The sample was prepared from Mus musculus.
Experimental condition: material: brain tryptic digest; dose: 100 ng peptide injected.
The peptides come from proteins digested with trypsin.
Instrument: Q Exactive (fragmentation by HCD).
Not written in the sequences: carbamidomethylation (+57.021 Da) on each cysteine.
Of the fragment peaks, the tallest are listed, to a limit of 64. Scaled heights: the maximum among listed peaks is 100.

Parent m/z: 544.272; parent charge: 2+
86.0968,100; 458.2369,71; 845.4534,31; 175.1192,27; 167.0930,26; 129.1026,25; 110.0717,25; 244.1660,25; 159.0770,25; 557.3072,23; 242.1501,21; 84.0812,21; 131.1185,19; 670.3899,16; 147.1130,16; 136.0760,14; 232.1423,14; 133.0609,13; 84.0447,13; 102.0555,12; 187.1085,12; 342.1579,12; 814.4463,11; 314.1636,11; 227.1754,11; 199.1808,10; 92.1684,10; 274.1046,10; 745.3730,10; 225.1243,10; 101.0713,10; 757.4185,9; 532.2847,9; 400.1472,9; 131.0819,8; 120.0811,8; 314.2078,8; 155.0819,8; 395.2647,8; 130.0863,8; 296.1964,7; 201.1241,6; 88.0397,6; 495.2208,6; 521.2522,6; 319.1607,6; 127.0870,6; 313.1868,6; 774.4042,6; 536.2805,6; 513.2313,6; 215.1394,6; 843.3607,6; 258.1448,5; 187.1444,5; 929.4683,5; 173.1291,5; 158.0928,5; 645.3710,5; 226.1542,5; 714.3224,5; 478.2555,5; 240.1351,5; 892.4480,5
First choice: TGDGQTPQKR [60%]
Explained peaks: 175.1192 y1; 159.0770 b2; 84.0812 imm(K-17); 84.0447 imm(Q-17); 814.4463 y7; 274.1046 b3; 101.0713 imm(Q); 757.4185 y6; 131.0819 a2; 88.0397 imm(D); 929.4683 y8; 158.0928 y1-17